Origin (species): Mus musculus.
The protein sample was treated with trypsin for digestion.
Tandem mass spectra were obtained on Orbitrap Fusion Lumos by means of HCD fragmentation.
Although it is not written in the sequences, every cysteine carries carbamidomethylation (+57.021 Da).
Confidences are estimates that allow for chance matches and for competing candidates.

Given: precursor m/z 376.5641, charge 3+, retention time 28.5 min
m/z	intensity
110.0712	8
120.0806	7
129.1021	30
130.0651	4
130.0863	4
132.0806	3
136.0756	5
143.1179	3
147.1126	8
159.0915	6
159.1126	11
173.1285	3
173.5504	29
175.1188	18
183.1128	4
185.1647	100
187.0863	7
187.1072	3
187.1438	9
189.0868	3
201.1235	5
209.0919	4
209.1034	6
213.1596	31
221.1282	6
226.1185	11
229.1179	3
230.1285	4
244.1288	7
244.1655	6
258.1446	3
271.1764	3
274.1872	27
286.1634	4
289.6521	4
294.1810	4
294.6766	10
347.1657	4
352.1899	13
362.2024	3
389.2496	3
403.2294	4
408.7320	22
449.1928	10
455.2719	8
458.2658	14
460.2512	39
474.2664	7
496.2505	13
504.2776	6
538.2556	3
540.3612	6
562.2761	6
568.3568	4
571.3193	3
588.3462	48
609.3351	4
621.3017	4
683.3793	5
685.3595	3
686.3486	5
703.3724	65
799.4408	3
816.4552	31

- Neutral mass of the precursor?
  1126.670 Da; that is (m/z − 1.00728) times 3.

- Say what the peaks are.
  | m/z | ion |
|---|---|
| 175.1188 | y1 +R |
| 274.1872 | y2 +V |
| 403.2294 | y3 +E |
| 460.2512 | y4 +G |
| 588.3462 | y5 +K |
| 294.6766 | y5(2+) |
| 703.3724 | y6 +D |
| 352.1899 | y6(2+) |
| 816.4552 | y7 +L |
| 408.7320 | y7(2+) |
| 458.2658 | y8(2+) +V |
| 213.1596 | b2 +VI |
| 571.3193 | y5-17 |
| 286.1634 | y5-17(2+) |
| 685.3595 | y6-18 |
| 686.3486 | y6-17 |
| 185.1647 | a2 |
| 201.1235 | int LD-28 |
| 229.1179 | int LD |
| 244.1288 | int DK |

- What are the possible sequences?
  * VIVLDKGEVR (99%)

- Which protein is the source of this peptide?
  Multidrug resistance-associated protein 1 (Abcc1, O35379), residues 1494 to 1503.

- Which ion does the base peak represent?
  mz=185.1647; ion=a2; description=the first 2 residues (VI), charge 1+, minus CO

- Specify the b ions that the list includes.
  b2.